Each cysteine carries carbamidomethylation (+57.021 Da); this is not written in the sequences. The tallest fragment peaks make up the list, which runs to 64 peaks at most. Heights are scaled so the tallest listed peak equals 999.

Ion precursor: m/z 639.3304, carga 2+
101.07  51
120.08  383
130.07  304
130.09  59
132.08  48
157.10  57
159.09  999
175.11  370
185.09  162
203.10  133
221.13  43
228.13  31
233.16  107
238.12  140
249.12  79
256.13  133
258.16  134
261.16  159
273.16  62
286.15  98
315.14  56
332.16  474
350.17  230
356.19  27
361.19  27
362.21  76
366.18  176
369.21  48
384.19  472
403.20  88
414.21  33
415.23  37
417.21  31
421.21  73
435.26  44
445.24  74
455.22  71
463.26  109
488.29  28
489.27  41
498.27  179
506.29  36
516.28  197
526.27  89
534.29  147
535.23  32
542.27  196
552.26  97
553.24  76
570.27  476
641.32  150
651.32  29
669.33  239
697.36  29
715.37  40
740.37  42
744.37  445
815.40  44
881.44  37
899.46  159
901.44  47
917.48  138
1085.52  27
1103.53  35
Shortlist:
1. TTFLAPGTQWVG: firm, 99%
Formula: C60H88N14O17 | Calculated mass: 1276.6452 Da | Taxon: Sordaria macrospora | Peptide ends: one end was not made by the enzyme | Order taken from the database: P6-Q9, V11-G12
Matched peaks: 101.07 -> imm(Q) | 120.08 -> imm(F) | 157.10 -> y(2)-H2O | 159.09 -> imm(W) | 175.11 -> y(2) | 185.09 -> b(2)-H2O | 203.10 -> b(2) | 221.13 -> internal TF-CO | 233.16 -> internal FL-CO | 238.12 -> internal PGT-H2O | 249.12 -> internal TF | 256.13 -> internal PGT | 258.16 -> internal WV-CO | 261.16 -> internal FL | 286.15 -> internal WV | 315.14 -> internal QW | 332.16 -> b(3)-H2O | 350.17 -> b(3) | 361.19 -> y(3) | 362.21 -> internal TFL | 384.19 -> internal PGTQ | 414.21 -> internal QWV | 435.26 -> a(4) | 445.24 -> b(4)-H2O | 463.26 -> b(4) | 506.29 -> a(5) | 516.28 -> b(5)-H2O | 534.29 -> b(5) | 570.27 -> internal PGTQW | 669.33 -> internal PGTQWV | 744.37 -> y(7) | 815.40 -> y(8) | 899.46 -> b(9)-H2O | 917.48 -> b(9)

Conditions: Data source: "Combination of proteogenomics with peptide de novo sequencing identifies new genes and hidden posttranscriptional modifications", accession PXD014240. This sample is of Sordaria macrospora origin. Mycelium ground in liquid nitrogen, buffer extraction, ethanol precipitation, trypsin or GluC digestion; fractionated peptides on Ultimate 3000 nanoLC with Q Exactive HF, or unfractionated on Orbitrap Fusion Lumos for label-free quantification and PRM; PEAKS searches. The sample: strain: R19027 (wild type); genotype: wild type; genome: PRJNA391581; material: mycelium; time: 7 days; medium: BMM liquid medium; method: trypsin digestion, pH 8. Proteolysis was carried out with trypsin.